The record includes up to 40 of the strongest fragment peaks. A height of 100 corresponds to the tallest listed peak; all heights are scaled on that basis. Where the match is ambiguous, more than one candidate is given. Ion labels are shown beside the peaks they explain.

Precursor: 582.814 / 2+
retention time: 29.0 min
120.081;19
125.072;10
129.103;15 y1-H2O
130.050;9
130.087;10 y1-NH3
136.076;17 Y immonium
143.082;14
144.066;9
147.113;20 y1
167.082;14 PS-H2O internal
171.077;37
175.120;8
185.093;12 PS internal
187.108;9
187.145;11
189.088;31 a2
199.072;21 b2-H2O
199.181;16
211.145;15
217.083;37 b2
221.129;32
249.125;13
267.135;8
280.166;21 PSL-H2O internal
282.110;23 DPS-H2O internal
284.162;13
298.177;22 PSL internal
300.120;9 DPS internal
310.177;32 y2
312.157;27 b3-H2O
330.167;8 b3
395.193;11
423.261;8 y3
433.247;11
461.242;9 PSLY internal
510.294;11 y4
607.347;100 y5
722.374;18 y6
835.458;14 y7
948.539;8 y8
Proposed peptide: DTLLDPSLYK
Probability correct: 0.99
Calculated monoisotopic mass: 1163.6074 Da
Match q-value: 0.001
Source protein: Cartilage intermediate layer protein 1 (CILP, O75339)
Position in protein: 347-356
Organism: Homo sapiens
Peptide ends: one end was not made by the enzyme
Order not shown by the fragments: D1-T2

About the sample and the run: Organism: Homo sapiens. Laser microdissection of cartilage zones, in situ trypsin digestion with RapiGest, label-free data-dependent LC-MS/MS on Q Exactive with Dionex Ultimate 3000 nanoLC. Sample conditions: material: articular cartilage; extract: deep zone. Digest: trypsin. For these measurements the instrument was Q Exactive.